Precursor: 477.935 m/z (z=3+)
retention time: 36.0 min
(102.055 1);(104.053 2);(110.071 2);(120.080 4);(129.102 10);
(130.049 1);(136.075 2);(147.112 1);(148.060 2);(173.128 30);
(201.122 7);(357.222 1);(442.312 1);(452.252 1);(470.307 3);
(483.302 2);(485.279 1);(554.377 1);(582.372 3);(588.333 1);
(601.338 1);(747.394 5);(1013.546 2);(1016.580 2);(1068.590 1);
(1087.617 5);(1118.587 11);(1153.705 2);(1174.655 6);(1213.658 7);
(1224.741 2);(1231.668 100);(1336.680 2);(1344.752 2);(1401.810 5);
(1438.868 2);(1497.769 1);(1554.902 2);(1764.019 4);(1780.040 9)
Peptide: SLGSALRPSTSRSL
ID confidence: 99%
Calculated mass: 1430.7841 Da; Explained intensity: 67%; Backbone bonds with an ion: 8 of 13; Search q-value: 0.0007; Observed mass: 1430.783 Da
Explained peaks:
(102.055 1) n/a;(104.053 2) n/a;(110.071 2) n/a;(120.080 4) n/a;(129.102 10) n/a;
(130.049 1) n/a;(136.075 2) n/a;(147.112 1) n/a;(148.060 2) n/a;(173.128 30) a2;
(201.122 7) b2;(357.222 1) y3-18;(442.312 1) n/a;(452.252 1) y8^2;(470.307 3) n/a;
(483.302 2) n/a;(485.279 1) n/a;(554.377 1) n/a;(582.372 3) n/a;(588.333 1) n/a;
(601.338 1) n/a;(747.394 5) y7;(1013.546 2) n/a;(1016.580 2) y9;(1068.590 1) n/a;
(1087.617 5) y10;(1118.587 11) n/a;(1153.705 2) n/a;(1174.655 6) y11;(1213.658 7) b12;
(1224.741 2) n/a;(1231.668 100) y12;(1336.680 2) n/a;(1344.752 2) y13;(1401.810 5) n/a;
(1438.868 2) n/a;(1497.769 1) n/a;(1554.902 2) n/a;(1764.019 4) n/a;(1780.040 9) n/a

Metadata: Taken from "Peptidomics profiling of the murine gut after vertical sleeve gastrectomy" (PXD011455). Sample organism: Mus musculus. The sample: extract: 80% acetonitrile supernatant, HLB solid phase extraction, reduced and alkylated peptides. Data were acquired on peptides that had not been treated with a protease. These spectra were measured on Q Exactive.